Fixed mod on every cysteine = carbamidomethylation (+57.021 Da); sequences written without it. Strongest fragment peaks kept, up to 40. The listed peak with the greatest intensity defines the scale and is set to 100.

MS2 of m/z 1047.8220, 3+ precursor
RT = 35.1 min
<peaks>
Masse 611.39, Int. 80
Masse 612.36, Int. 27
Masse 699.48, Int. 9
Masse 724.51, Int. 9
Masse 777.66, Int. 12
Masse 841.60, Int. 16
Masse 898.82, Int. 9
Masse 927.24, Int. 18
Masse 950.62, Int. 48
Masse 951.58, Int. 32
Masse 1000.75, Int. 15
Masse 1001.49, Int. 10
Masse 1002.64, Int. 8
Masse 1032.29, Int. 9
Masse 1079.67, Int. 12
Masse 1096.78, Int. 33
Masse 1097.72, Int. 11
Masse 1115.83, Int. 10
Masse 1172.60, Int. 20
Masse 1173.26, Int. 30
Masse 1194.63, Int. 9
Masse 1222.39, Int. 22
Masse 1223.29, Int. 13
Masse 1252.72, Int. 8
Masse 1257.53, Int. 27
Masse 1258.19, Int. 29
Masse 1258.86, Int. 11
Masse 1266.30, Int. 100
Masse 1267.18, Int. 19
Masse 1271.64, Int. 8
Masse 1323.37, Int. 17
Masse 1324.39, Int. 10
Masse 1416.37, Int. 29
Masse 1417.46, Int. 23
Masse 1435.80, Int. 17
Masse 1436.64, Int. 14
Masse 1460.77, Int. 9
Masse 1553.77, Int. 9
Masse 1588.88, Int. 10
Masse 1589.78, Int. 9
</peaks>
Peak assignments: y5 at 611.39, y5 13C at 612.36, b6 at 699.48, y6 at 724.51, y13(2+) at 777.66, y14(2+) at 841.60, y15(2+) at 898.82, y16(2+) at 927.24, y8 at 950.62, y8 13C at 951.58, y17(2+) at 1000.75, b18(2+) at 1032.29, y9 at 1079.67, b19(2+) at 1096.78, y19(2+) at 1115.83, y20(2+) at 1172.60, y10 at 1194.63, y21(2+) at 1222.39, b22(2+) at 1266.30, b11-H2O at 1271.64, y23(2+) at 1323.37, y25(2+) at 1416.37, b25(2+) at 1435.80, b13 at 1460.77, y13 at 1553.77, b14 at 1588.88, b14 13C at 1589.78
Assignment: YFGEMAVNETFGNKPDFDEPEIPEIPR
Estimated confidence: 99%
Modified residues: none
Calculated mass: 3140.4437 Da
Mass error: +0.1 ppm
Backbone bonds with an ion: 16 of 26
Precursor neutral mass: 3140.444 Da

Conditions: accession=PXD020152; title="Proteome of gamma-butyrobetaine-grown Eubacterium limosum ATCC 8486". The sample was taken from Eubacterium limosum. The sample: strain: ATCC 8486; genome: CP019962.1; material: cells; treatment: gamma-butyrobetaine as growth substrate; dose: 50 mM; medium: defined anaerobic low salt medium. Proteolysis was carried out with trypsin. The mass spectrometer was Orbitrap Fusion. Fragment m/z values are accurate only to about 0.5.